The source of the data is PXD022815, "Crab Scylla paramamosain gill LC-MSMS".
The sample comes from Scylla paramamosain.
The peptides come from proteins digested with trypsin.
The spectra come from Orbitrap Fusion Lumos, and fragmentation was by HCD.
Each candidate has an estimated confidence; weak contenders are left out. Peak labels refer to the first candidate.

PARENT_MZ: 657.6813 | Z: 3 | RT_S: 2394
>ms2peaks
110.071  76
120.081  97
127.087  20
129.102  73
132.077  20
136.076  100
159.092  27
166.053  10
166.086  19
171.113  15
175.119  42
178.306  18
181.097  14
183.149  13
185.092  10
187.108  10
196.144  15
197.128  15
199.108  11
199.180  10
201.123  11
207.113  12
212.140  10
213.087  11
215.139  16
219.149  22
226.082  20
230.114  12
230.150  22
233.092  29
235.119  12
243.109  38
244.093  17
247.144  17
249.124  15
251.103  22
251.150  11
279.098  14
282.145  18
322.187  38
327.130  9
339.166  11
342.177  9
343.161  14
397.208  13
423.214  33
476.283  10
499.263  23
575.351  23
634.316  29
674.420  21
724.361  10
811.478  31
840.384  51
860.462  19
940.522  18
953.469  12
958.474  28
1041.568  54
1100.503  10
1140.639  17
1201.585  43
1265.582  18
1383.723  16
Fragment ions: 175.119 -> y1; 476.283 -> y4; 575.351 -> y5; 674.420 -> y6; 811.478 -> y7; 940.522 -> y8; 1041.568 -> y9; 1140.639 -> y10; 1383.723 -> y12; 243.109 -> b2; 342.177 -> b3; 226.082 -> b2-17; 343.161 -> int. VDQ; 110.071 -> Imm-H; 120.081 -> Imm-F
Rank 1: NQVFVDQVTEHVVTVTR
Reliability: 0.99
Formula: C86H139N25O28 | Monoisotopic mass: 1970.0221 Da | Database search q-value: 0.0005 | Source protein: Glycogen debranching enzyme (O3P69_011987, A0AAW0SGA8) | Position in protein: 1211-1227 | Observed mass: 1970.022 Da